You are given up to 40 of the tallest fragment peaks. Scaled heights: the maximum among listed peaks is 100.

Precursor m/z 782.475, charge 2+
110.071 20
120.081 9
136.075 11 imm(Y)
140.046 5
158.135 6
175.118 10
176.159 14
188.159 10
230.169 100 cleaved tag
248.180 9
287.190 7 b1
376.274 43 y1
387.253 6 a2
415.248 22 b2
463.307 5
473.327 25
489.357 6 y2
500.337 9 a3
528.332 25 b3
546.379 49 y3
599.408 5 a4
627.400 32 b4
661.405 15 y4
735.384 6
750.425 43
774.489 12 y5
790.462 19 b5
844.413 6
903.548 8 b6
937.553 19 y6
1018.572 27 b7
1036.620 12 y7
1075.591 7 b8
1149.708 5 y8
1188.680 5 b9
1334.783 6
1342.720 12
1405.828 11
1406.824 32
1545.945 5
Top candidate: (tmt)-GQLVYIDGLK(tmt) (confidence 0.90)
Intensity explained: 66%
Bond coverage: 9 of 9
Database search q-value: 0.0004
Taxon: Nematostella vectensis
Neutral mass: 1562.935 Da
Residues whose order the peaks leave open: none

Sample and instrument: Derived from Nematostella vectensis. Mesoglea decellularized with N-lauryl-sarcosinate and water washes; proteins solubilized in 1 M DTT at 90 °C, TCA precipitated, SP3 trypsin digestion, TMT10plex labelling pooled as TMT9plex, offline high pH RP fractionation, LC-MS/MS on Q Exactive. Conditions of this sample: material: decellularized mesoglea (extracellular matrix). The digestion used trypsin. MS instrument: Q Exactive.